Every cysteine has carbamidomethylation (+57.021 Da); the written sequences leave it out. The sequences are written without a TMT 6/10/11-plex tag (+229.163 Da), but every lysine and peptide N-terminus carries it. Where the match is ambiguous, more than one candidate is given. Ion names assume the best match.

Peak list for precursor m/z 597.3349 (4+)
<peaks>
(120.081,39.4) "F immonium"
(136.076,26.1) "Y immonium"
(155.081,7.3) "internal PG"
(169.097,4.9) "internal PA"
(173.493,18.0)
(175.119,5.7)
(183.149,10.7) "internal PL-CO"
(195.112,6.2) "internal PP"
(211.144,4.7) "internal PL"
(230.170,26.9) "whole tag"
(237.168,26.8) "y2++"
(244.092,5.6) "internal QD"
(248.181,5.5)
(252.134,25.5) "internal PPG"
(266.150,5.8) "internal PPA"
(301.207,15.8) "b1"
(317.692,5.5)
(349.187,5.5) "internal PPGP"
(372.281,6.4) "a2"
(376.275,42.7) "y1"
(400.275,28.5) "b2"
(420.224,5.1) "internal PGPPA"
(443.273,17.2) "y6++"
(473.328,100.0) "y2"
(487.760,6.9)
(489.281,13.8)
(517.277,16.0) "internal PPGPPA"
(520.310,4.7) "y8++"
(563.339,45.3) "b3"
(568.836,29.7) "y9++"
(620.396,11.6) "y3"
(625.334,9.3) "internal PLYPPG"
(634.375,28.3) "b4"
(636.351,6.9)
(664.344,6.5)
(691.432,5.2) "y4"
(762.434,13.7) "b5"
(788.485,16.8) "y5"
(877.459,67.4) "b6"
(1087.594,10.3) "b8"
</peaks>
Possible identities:
1. AVYAQDPLYPPGPPAFPK | 99%
PTMs: only the fixed ones
Neutral mass: 2385.310 Da

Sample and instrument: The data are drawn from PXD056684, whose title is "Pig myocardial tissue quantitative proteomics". In terms of species, the sample is from Sus scrofa domesticus. Enzyme: trypsin. The fragmentation method was HCD, and the measurements were made on Orbitrap Fusion.